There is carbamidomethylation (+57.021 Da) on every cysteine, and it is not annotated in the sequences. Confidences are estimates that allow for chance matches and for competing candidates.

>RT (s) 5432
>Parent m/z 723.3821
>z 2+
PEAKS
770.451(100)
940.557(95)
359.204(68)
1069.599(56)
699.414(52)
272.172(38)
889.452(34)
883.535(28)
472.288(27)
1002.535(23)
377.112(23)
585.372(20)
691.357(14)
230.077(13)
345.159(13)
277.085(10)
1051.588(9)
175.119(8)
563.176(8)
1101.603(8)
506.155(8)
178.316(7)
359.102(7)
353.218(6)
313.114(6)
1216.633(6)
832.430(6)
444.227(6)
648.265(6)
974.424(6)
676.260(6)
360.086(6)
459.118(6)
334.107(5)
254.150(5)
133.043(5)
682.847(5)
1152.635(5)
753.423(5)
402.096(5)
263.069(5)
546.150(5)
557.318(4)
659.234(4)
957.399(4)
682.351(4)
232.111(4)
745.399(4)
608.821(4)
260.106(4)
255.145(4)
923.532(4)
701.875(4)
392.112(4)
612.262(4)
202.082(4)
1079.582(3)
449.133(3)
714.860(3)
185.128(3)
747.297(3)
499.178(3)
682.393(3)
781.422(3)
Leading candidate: ALCVIGSSTPVWR (high, 90%)
Calculated monoisotopic mass: 1444.7497 Da
Mass error: -0.0 ppm
Share of listed intensity explained: 13%
Backbone bonds with an ion: 7 of 12
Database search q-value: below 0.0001
Observed mass: 1444.750 Da
Order not shown by the fragments: A1-L2, I5-G6, S8-T9, P10-W12
Interpreted peaks:
  133.043 imm C(cam)
  175.119 y1
  185.128 b2
  345.159 b3
  444.227 b4
  745.399 y6
  832.430 y7
  889.452 b9
  1002.535 y9
  1101.603 y10
Likely interfering peptide: NDM(ox)EGLANLLSPR, 2+, precursor 723.36. Ions: b2 230.077, y2 272.172, y3 359.204, b3 377.112, y4 472.288, b4 506.155, b5 563.176, y5 585.372, b6 676.260, y6 699.414, b7 747.297, y7 770.451, y8 883.535, y9 940.557, b9 974.424, y10 1069.599, y11 1216.633

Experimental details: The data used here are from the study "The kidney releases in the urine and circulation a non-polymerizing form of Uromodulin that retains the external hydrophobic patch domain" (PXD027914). Recorded for this sample: organism: Homo sapiens; method: Orbitrap Fusion Lumos, trypsin digest, EThcD. Protein cleavage by trypsin. Dissociation method: HCD.